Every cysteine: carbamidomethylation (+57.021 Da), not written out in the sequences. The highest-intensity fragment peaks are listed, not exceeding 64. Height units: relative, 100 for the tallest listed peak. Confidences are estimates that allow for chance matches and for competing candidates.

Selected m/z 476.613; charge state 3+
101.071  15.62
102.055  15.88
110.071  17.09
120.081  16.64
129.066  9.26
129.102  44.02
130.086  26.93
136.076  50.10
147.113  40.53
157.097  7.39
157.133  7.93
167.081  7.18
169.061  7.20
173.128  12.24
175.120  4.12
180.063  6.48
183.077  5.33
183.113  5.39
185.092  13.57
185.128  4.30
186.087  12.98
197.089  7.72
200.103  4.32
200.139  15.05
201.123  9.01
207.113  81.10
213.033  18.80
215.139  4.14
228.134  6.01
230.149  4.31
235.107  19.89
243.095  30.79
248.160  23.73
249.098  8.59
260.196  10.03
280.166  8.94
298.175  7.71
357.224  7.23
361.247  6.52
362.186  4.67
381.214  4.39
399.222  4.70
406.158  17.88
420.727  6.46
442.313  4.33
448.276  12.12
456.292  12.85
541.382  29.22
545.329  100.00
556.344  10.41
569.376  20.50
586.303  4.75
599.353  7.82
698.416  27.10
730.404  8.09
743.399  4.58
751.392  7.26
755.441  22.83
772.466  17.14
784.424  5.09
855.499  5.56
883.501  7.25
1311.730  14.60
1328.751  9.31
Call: VTRVIEGQPSITK [0.50] or VTRVIEGQPSLTK [0.50]
Neutral mass: 1426.817 Da
Peak assignments for the leading candidate:
101.071 Q immonium
102.055 E immonium
129.102 y1-H2O
130.086 y1-NH3
147.113 y1
173.128 a2
183.113 b2-H2O
201.123 b2
230.149 y2-H2O
248.160 y2
280.166 internal PSI-H2O
298.175 internal PSI
357.224 b3
361.247 y3
399.222 internal VIEG
448.276 y4
456.292 b4
541.382 a5
545.329 y5
569.376 b5
698.416 b6
730.404 y7
755.441 b7
855.499 a8
883.501 b8
1311.730 y12-NH3
1328.751 y12

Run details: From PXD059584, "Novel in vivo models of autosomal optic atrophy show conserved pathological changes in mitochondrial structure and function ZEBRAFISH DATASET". The sample comes from Danio rerio. 25 larval heads lysed in LYSE buffer with beads and sonication; iST kit (PreOmics) digestion; C18 nano-LC (Ultimate 3000 RSLCnano) on Q Exactive, HCD; MaxQuant label-free quantification. Experimental condition: material: larval heads. Protease used: trypsin. Instrument | Q Exactive. Fragment peaks have been charge-reduced to 1+ wherever their charge could be determined.